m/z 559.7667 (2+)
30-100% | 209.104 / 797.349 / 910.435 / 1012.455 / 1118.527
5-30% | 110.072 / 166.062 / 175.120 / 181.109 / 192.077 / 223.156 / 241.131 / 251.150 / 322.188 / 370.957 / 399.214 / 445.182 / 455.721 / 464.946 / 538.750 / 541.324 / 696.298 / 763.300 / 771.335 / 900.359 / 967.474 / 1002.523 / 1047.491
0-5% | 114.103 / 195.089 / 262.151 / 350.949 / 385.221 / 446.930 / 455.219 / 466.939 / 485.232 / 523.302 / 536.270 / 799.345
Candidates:
1) AHITC[+57.0215]HHSR: secure, 99%
Modifications: carbamidomethylation on C5
Calculated mass: 1117.5199 Da
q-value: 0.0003
Protein: RecBCD enzyme subunit RecC (recC, A0AB37VKP6)
Position in protein: 780-788
Species: Enterobacter cloacae
Observed mass: 1117.519 Da
Peaks accounted for:
| m/z | ion |
|---|---|
| 110.072 | imm H |
| 175.120 | y1 |
| 181.109 | a2 |
| 209.104 | b2 |
| 223.156 | int HI-CO |
| 251.150 | int HI |
| 262.151 | y2 |
| 322.188 | b3 |
| 399.214 | y3 |
| 455.721 | y7++ |
| 536.270 | y4 |
| 696.298 | y5 |
| 797.349 | y6 |
| 910.435 | y7 |
| 1047.491 | y8 |
| 1118.527 | p |

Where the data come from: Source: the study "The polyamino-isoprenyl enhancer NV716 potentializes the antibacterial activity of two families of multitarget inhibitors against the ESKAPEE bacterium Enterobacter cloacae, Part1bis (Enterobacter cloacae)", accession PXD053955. The sample was taken from Enterobacter cloacae. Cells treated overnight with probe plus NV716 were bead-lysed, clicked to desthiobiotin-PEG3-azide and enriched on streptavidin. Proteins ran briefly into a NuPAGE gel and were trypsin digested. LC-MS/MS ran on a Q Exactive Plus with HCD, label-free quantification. Experimental condition: strain: ATCC 23355; material: cell lysate; extract: streptavidin enrichment of click-labelled proteins. enzyme=trypsin. For these measurements the instrument was Q Exactive Plus. Processing: isotope clusters collapsed and converted to charge 1; other peaks left as measured.